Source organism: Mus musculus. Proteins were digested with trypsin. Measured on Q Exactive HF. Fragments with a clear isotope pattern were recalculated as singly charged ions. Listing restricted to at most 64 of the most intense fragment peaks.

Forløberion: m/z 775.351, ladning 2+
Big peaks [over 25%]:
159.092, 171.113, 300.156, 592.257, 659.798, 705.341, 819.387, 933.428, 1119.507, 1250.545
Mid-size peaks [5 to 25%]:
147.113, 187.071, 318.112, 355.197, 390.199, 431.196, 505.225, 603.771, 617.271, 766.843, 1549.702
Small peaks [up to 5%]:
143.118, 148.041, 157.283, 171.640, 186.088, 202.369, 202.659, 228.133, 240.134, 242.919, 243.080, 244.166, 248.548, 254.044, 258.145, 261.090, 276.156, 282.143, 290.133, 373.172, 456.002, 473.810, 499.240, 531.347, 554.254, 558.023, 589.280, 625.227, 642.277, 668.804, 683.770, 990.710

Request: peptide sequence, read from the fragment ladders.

The precursor ion (m/z 775.351, charge 2+) has a neutral mass of 1548.687 Da.

y-ion series, C-terminus onward, starting at 19.018 (water plus a proton):
y1 147.113: +128.095 = K
y2 276.156: +129.043 = E
y3 390.199: +114.043 = N
y4 505.225: +115.026 = D
y5 592.257: +87.032 = S
y6 705.341: +113.084 = L/I
y7 819.387: +114.046 = N
y8 933.428: +114.041 = N
y9 1119.507: +186.079 = W
y10 1250.545: +131.038 = M
Going from the last y ion to the whole peptide (MH+): 299.15 = a gap, perhaps L/I + W

b ladder, starting at 1.007 for a proton, read from the N-terminus:
b2 171.113: +170.106 = a gap, perhaps A + V, or G + L/I
b3 300.156: +129.043 = E
b4 431.196: +131.040 = M
b5 617.271: +186.075 = W

Reading, N- to C-terminus: <170.106>EMWNNLSDNEK (unresolved stretches are given as masses). I and L are not distinguished.

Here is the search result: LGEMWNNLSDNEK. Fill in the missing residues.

The gap of 170.106 is LG, calculated 170.106.
Whole peptide: calculated 1548.688 Da, measured 1548.687.

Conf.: 99%
Matched peaks:
143.118,a2
147.113,y1
159.092,imm. W
171.113,b2
187.071,int. GE
228.133,int. NL
243.080,int. EM-H2O
258.145,y2-H2O
261.090,int. EM
276.156,y2
282.143,b3-H2O
300.156,b3
318.112,int. GEM
373.172,y3-NH3
390.199,y3
431.196,b4
505.225,y4
589.280,a5
592.257,y5
617.271,b5
705.341,y6
766.843,p-NH3++
819.387,y7
933.428,y8
1119.507,y9
1250.545,y10
1549.702,p